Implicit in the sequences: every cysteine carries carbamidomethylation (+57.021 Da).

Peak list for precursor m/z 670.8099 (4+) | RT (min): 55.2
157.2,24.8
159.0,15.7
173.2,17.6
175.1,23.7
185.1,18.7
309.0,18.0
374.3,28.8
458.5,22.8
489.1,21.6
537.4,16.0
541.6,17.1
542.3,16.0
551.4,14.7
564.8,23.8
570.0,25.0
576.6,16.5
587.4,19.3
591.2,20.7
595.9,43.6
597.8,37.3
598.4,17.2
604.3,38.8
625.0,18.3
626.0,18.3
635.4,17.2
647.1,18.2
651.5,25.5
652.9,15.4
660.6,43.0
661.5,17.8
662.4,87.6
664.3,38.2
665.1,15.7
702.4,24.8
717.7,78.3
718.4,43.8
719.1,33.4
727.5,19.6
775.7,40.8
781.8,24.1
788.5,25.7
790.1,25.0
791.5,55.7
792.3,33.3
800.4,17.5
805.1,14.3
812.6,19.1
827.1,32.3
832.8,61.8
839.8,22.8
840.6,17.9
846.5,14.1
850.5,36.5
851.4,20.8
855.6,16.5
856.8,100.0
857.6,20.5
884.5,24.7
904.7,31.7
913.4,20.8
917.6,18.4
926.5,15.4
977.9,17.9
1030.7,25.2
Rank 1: IAEREQGEGEFDECLEALDDAKR (0.99)
Modified residues: only the fixed ones; Formula: C110H174N32O44S; Error: +0.8 ppm
Assigned peaks: y22+++ = 856.8, y12++ = 717.7, y21+++ = 832.8, y13++ = 791.5, y10++ = 595.9, y11++ = 660.6, y5 = 604.3, y3 = 374.3, y7 = 788.5, y9 = 1030.7, y20+++ = 790.1, a2 = 157.2, y15++ = 884.5, y1 = 175.1, b8 = 913.4, b6 = 727.5, b2 = 185.1, y8 = 917.6

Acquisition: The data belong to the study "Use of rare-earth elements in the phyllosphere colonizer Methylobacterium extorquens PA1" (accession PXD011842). Sample species: Methylorubrum extorquens PA1. Conditions of this sample: strain: PA1; material: bacterial cells; setting: in planta (Arabidopsis thaliana phyllosphere). Enzymatic digestion was performed using trypsin. The spectra come from Orbitrap Fusion, and fragmentation was by HCD. Fragments were measured at unit resolution, so match them within 0.5 m/z.